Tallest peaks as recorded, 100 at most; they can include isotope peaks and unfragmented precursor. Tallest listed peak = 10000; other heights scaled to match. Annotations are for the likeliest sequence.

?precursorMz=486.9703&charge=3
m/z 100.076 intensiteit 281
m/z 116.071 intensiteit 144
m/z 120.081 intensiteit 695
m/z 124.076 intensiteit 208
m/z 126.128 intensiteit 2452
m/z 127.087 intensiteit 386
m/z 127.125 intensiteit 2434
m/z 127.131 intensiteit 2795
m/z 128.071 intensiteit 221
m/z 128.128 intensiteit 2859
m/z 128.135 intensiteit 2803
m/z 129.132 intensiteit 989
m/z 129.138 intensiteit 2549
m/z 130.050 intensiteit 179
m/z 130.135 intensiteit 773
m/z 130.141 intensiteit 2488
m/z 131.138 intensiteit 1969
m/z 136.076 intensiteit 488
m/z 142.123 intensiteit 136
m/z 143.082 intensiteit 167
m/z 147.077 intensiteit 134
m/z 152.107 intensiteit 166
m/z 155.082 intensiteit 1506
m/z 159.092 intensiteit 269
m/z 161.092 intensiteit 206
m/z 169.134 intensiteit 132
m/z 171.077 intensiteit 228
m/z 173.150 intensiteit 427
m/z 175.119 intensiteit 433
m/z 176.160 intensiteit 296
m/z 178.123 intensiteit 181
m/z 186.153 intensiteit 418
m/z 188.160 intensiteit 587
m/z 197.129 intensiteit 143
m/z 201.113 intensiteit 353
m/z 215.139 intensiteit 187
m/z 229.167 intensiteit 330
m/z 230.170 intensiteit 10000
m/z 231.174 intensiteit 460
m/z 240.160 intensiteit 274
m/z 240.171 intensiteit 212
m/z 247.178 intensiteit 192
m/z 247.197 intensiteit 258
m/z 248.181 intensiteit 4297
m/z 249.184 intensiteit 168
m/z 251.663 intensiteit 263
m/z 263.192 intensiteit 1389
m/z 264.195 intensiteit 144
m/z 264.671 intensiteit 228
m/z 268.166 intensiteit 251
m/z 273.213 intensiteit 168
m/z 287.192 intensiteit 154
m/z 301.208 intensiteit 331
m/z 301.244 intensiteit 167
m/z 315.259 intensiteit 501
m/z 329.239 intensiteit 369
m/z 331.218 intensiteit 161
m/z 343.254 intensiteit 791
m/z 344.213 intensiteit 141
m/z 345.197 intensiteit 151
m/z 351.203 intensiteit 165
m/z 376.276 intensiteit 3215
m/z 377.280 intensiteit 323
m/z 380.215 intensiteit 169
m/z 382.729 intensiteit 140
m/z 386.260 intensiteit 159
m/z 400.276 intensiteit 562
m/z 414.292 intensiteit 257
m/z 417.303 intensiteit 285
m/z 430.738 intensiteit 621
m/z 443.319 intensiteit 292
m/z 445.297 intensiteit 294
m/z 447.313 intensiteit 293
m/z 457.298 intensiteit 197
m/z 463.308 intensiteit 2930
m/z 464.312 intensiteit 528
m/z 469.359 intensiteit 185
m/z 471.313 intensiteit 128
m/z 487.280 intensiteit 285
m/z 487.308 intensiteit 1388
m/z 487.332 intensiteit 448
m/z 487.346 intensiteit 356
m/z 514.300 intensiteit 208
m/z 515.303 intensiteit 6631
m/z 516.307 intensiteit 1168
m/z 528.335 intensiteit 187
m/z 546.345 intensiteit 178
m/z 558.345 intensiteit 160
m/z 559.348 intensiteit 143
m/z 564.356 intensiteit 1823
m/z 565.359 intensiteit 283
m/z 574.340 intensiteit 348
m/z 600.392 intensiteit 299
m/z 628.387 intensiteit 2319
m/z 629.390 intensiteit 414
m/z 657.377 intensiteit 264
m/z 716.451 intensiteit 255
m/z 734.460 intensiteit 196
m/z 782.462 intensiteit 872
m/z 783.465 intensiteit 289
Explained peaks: 126.128 is reporter | 127.125 is reporter | 127.131 is reporter | 128.128 is reporter | 128.135 is reporter | 129.132 is reporter | 129.138 is reporter | 130.135 is reporter | 130.141 is reporter | 131.138 is reporter | 230.170 is intact tag | 231.174 is intact tag isotope | 268.166 is int(LPG) | 315.259 is a1 | 343.254 is b1 | 376.276 is y1 | 377.280 is y1 isotope | 400.276 is b2 | 445.297 is y2-H2O | 463.308 is y2 | 464.312 is y2 isotope | 515.303 is b3 | 516.307 is b3 isotope | 546.345 is y3-H2O | 564.356 is y3 | 565.359 is y3 isotope | 600.392 is a4 | 628.387 is b4 | 629.390 is b4 isotope | 716.451 is y5-H2O | 734.460 is y5 | 782.462 is b6 | 783.465 is b6 isotope
Candidate: [TMT6plex]-LGDLPGLTSK[TMT6plex] [very high, 99%]
Modified residues: a TMT 6/10/11-plex tag on the N-terminus and a TMT 6/10/11-plex tag on K10; Formula: C60[13C]8H117N13[15N]2O19; Calculated mass: 1457.8859 Da; Precursor mass error: +2.2 ppm; Intensity explained: 70%; Bond coverage: 9 of 9; Source protein: Small ribosomal subunit protein uS4c (rps4, Q4G3A4); Position in protein: 15-24; Precursor neutral mass: 1457.889 Da; Order taken from the database: none

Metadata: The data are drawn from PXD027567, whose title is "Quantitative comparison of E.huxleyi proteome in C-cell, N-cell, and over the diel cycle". The sample analysed here came from Emiliania huxleyi. The protease used was trypsin. Measured on Q Exactive HF (HCD).